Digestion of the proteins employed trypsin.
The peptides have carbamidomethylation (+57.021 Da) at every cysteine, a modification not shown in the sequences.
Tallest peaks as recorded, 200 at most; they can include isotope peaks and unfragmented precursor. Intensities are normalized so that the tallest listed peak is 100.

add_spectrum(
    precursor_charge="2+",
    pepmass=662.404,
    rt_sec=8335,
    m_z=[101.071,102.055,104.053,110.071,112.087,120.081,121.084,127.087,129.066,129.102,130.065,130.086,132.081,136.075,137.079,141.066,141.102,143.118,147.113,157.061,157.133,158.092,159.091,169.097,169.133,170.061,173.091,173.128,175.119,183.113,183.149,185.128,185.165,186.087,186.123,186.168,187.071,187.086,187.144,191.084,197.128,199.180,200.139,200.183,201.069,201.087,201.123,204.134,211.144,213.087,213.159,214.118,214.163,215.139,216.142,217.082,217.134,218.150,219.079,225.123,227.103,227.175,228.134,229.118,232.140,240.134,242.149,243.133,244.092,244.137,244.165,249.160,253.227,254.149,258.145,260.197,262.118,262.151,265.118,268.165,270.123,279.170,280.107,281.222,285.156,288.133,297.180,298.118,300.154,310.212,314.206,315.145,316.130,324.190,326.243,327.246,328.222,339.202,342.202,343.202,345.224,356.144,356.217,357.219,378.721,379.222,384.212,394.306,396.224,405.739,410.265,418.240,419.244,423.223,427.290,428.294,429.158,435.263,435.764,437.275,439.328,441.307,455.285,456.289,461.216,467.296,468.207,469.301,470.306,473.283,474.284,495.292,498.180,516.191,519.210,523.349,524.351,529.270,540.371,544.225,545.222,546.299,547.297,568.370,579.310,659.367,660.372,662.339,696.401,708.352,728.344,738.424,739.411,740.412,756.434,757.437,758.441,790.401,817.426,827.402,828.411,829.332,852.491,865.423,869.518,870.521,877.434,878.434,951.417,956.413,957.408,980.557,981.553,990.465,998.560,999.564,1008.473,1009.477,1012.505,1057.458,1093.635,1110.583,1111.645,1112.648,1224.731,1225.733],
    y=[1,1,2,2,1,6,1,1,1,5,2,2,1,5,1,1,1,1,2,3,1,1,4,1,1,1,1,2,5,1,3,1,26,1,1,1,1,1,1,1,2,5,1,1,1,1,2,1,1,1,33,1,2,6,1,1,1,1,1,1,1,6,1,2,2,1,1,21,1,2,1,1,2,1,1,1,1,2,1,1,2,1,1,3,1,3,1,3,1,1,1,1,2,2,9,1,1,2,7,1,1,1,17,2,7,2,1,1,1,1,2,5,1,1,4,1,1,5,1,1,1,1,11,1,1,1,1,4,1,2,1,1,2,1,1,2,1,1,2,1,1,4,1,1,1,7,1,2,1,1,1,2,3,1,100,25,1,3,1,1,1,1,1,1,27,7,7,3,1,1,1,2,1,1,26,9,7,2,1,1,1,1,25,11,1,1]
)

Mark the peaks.
ion	m/z
y1 +R	175.119
y2 +S	262.151
y4 +GV	418.240
y5 +Q	546.299
y7 +PL	756.434
y7 2+	378.721
y8 +L	869.518
y8 2+	435.263
y9 +E	998.560
y10 +L	1111.645
y11 +L	1224.731
b2 +VL	213.159
b3 +L	326.243
b4 +E	455.285
b5 +L	568.370
y1-NH3	158.092
y5-NH3	529.270
y7-H2O	738.424
y7-NH3	739.411
y8-NH3	852.491
y9-H2O	980.557
y10-H2O	1093.635
b4-H2O	437.275
a2	185.165
a4	427.290
a5	540.371
int. LP-CO	183.149
int. QG	186.087
int. LL-CO	199.180
int. LP	211.144
int. LE-CO	215.139
int. LE-H2O	225.123
int. LL	227.175
int. LQ	242.149
int. LE	243.133
int. QGV	285.156
int. PLQ	339.202
int. LLE	356.217
int. PLQG	396.224
int. LLEL	469.301
int. PLQGV	495.292
Imm-Q	101.071
Imm-E	102.055
Imm-R-NH3	112.087
a2 13C	186.168
int. LL-CO 13C	200.183
b2 13C	214.163
int. LE-CO 13C	216.142
int. LE 13C	244.137
b3 13C	327.246
int. LLE 13C	357.219
y7 2+ 13C	379.222
y4 13C	419.244
a4 13C	428.294
y8 2+ 13C	435.764
b4 13C	456.289
int. LLEL 13C	470.306
y5 13C	547.297
y7-NH3 13C	740.412
y7 13C	757.437
y7 13C2	758.441
y8 13C	870.521
y9-H2O 13C	981.553
y9 13C	999.564
y10 13C	1112.648
y11 13C	1225.733

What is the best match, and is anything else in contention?
VLLELPLQGVSR
Confidence in the match: firm

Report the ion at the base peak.
The ion observed at m/z 756.434 is y7. It represents the last 7 residues (PLQGVSR), charge 1+.

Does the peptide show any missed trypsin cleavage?
None were missed.